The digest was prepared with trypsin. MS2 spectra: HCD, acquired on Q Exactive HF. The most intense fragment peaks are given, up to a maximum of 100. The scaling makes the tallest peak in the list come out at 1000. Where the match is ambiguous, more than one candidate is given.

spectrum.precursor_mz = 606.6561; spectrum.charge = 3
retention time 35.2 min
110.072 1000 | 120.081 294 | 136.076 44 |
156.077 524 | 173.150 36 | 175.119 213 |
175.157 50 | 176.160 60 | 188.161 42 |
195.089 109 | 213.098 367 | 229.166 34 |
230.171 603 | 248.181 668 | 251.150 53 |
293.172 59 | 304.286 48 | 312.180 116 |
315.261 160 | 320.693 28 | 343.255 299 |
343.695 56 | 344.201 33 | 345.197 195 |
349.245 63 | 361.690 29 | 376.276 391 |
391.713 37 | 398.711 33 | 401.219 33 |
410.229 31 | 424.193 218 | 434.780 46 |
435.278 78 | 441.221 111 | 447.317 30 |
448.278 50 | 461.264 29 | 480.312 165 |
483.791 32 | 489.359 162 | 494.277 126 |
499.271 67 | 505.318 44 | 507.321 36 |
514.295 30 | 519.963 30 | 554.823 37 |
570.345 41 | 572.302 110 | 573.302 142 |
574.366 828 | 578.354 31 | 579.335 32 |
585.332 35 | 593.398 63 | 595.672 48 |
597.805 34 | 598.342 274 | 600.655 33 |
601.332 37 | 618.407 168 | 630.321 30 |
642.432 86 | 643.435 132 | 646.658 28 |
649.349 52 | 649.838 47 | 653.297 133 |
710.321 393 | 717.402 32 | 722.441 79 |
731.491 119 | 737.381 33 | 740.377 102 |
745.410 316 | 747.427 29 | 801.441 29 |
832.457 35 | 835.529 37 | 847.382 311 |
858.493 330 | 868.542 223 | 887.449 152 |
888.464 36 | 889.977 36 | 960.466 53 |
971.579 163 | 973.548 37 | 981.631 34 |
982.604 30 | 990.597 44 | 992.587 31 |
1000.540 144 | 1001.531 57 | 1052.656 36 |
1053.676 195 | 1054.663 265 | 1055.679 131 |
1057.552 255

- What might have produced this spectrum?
  [+229.1629]-DPGVFLIHGPDEHR, high, 99%

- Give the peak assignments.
  110.072 -> imm H, 230.171 -> tag ion, 710.321 -> y6, 858.493 -> b6, 745.410 -> b5, 847.382 -> y7, 120.081 -> imm F, 598.342 -> b4, 424.193 -> y7^2, 175.119 -> y1, 345.197 -> b1, 971.579 -> b7, 653.297 -> y5, 312.180 -> y2, 441.221 -> y3, 499.271 -> b3, 960.466 -> y8, 570.345 -> a4, 554.823 -> b8^2, 737.381 -> y13^2, 401.219 -> internal PGVF, 600.655 -> parent-H2O^3

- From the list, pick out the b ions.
  b1, b3, b4, b5, b6, b7 and b8.

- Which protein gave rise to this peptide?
  alpha-1,2-Mannosidase (Man1a2, D3ZR49), residues 86 to 99.